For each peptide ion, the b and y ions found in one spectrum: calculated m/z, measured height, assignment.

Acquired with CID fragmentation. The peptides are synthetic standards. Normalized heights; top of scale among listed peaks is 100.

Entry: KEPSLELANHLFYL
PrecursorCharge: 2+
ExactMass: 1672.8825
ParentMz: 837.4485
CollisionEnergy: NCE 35
mass_to_charge: [258.145, 295.165, 399.224, 439.232, 442.234, 555.318, 560.295, 616.837, 684.356, 690.370, 692.377, 708.880, 771.901, 773.401, 797.440, 806.420, 868.477, 877.457, 982.520, 990.541, 1119.583, 1232.667, 1379.732, 1416.752, 1545.795]
abundance: [2, 5, 3, 2, 3, 5, 10, 32, 8, 100, 7, 9, 93, 9, 11, 8, 5, 7, 7, 7, 15, 20, 6, 25, 2]
ann: ["b2", "y2", "b7^2+", "y7^2+", "y3", "y4", "y9^2+", "y10^2+", "b6", "b12^2+", "y5", "y12^2+", "b13^2+", "y13^2+", "b7", "y6", "b8", "y7", "b9", "y8", "y9", "y10", "b12", "y12", "y13"]

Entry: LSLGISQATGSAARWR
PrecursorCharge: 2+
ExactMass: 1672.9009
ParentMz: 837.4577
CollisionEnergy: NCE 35
mass_to_charge: [361.198, 371.229, 484.313, 488.260, 517.299, 552.289, 571.345, 588.336, 595.805, 652.347, 657.362, 659.374, 680.858, 699.404, 737.400, 746.406, 750.402, 770.441, 780.916, 803.427, 871.488, 904.475, 975.512, 1015.542, 1086.579, 1103.570, 1157.616, 1190.603, 1313.717, 1360.708, 1499.797]
abundance: [47, 37, 11, 16, 11, 26, 42, 16, 32, 21, 11, 21, 89, 32, 100, 16, 11, 16, 47, 37, 5, 37, 63, 5, 95, 16, 16, 47, 79, 5, 74]
ann: ["y2", "b4", "b5", "y9^2+", "y3", "y10^2+", "b6", "y4", "y11^2+", "y12^2+", "b14^2+", "y5", "y13^2+", "b7", "y14^2+", "y6", "b15^2+", "b8", "y15^2+", "y7", "b9", "y8", "y9", "b11", "b12", "y10", "b13", "y11", "b14", "y13", "b15"]

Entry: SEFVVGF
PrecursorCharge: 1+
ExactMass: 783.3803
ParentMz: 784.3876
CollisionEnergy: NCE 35
mass_to_charge: [322.176, 364.150, 421.245, 463.219, 562.287, 568.313, 619.309]
abundance: [3, 24, 4, 54, 100, 10, 70]
ann: ["y3", "b3", "y4", "b4", "b5", "y5", "b6"]

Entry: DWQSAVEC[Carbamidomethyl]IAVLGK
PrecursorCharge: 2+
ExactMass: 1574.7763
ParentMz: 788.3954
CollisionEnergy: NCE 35
mass_to_charge: [302.114, 317.218, 380.723, 416.287, 430.172, 445.244, 487.324, 494.778, 517.204, 530.297, 573.813, 588.241, 600.408, 637.842, 687.310, 730.882, 760.439, 816.352, 889.481, 976.383, 988.550, 1059.587, 1089.467, 1146.619, 1160.504, 1259.573, 1274.677, 1372.657, 1429.678]
abundance: [5, 18, 3, 13, 12, 2, 12, 12, 8, 3, 3, 16, 11, 11, 23, 12, 100, 9, 41, 4, 48, 18, 9, 29, 14, 29, 5, 18, 11]
ann: ["b2", "y3", "y7^2+", "y4", "b3", "y8^2+", "y5", "y9^2+", "b4", "y10^2+", "y11^2+", "b5", "y6", "y12^2+", "b6", "y13^2+", "y7", "b7", "y8", "b8", "y9", "y10", "b9", "y11", "b10", "b11", "y12", "b12", "b13"]

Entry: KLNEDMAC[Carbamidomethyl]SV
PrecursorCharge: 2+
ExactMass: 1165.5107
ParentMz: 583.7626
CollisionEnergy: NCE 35
mass_to_charge: [205.118, 242.186, 356.229, 365.149, 366.173, 401.692, 436.186, 481.707, 485.272, 525.223, 567.227, 600.299, 682.253, 731.339, 802.376, 811.296, 925.339, 962.407, 1049.439]
abundance: [33, 3, 6, 42, 6, 6, 24, 12, 18, 52, 15, 12, 12, 48, 72, 4, 6, 100, 19]
ann: ["y2", "b2", "b3", "y3", "b6^2+", "b7^2+", "y4", "b8^2+", "b4", "b9^2+", "y5", "b5", "y6", "b6", "b7", "y7", "y8", "b8", "b9"]